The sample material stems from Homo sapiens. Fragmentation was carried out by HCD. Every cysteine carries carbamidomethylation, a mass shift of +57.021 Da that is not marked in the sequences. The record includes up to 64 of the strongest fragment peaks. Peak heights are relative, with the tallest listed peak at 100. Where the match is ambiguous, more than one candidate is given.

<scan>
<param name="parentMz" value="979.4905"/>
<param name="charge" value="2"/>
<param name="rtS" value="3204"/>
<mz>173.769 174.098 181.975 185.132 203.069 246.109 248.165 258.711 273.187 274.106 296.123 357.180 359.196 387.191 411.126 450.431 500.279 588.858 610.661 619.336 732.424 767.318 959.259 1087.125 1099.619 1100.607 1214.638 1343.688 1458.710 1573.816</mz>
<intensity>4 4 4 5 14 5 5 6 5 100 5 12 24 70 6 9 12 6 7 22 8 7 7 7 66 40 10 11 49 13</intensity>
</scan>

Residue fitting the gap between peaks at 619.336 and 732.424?
Observed difference: 113.088. Matching residue: leucine or isoleucine (L/I). Residue mass: 113.084.

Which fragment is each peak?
[(248.165, "y2 +TK"), (619.336, "y5 +EEL"), (732.424, "y6 +L"), (1099.619, "y10"), (1214.638, "y11 +D"), (1343.688, "y12 +E"), (1458.710, "y13 +D"), (203.069, "b2 +SD"), (274.106, "b3 +A"), (387.191, "b4 +L"), (500.279, "b5 +I"), (246.109, "a3"), (359.196, "a4"), (185.132, "int(AL)")]

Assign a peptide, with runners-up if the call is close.
SDALIDEDPQAALEELTK
Estimated probability: 0.99

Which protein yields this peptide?
Protein SGT1 homolog (SUGT1, Q9Y2Z0), residues 19 to 36.

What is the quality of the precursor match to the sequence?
+7.0 ppm, based on a calculated m/z of 979.4837.

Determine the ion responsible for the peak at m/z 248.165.
The ion observed at m/z 248.165 is y2. It represents the last 2 residues (TK), charge 1+.

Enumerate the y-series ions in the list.
y2, y5, y6, y10, y11, y12 and y13.